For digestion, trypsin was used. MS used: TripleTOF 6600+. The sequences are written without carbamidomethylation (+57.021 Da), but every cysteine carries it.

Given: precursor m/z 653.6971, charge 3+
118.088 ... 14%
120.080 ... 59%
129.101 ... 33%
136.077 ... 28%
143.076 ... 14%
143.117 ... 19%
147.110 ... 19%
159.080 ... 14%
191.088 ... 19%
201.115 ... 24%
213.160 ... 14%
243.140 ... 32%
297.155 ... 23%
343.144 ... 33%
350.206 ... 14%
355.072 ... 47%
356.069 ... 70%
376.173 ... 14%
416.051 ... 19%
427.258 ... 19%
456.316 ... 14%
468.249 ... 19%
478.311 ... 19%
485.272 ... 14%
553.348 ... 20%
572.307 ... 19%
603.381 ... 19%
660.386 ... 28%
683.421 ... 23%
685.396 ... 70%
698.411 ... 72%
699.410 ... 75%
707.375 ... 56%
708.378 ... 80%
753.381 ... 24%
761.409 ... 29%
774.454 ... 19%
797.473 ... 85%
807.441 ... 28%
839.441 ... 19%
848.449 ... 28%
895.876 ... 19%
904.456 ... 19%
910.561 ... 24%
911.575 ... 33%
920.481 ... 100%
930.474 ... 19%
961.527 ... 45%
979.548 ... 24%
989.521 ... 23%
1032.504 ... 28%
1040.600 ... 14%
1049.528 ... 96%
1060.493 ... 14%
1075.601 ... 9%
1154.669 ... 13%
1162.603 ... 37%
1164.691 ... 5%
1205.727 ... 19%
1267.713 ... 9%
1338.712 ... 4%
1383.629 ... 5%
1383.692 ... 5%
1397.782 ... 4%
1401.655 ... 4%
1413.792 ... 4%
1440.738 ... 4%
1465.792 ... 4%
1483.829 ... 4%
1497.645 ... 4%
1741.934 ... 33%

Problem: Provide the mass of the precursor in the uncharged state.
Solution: In daltons, 1958.069, from (m/z − 1.00728) × 3.

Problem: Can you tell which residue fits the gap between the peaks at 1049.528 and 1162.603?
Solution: For a gap of 113.075, the match is leucine or isoleucine (L/I), with residue mass 113.084.

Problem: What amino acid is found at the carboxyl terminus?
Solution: K, lysine.

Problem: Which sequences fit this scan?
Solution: LKEIDVVIENVNDFLAK - 99%

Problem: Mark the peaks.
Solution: 920.481 is y8; 1049.528 is y9; 797.473 is b7; 698.411 is b6; 120.080 is imm. F; 707.375 is y6; 1162.603 is y10; 1741.934 is b15; 129.101 is y1-H2O; 1032.504 is y9-NH3; 910.561 is b8; 147.110 is y1; 478.311 is y4; 427.258 is int(IDVV)

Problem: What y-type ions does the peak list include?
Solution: y1, y4, y6, y8, y9 and y10.